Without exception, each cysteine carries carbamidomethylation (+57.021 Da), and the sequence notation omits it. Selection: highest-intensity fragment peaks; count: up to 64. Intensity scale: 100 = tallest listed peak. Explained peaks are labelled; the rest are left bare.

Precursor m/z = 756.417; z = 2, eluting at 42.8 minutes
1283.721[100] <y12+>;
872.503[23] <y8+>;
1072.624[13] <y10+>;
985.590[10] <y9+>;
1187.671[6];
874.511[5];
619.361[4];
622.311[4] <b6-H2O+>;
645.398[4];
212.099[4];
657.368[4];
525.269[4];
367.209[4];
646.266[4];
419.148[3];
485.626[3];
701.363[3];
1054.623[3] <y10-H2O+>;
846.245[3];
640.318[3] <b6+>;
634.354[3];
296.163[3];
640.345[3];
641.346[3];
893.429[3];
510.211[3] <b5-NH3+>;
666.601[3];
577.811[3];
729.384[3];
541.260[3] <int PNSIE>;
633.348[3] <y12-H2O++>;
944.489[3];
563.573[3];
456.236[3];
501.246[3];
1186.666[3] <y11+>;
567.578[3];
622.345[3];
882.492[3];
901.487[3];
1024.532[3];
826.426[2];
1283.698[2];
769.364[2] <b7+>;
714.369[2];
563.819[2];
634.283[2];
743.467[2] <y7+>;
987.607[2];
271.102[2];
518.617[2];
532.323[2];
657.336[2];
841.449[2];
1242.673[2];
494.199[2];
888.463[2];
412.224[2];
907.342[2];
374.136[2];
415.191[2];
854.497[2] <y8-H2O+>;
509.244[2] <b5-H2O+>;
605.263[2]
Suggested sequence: DLPNSIEVIDGVIK
Estimated probability: 0.90
Modifications: none; Calculated monoisotopic mass: 1510.8243 Da; Share of listed intensity explained: 55%; Cleavages seen: 6 of 13; Order taken from the database: D1-L2, V8-K14

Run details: The sample comes from Nicotiana benthamiana. The digestion used trypsin.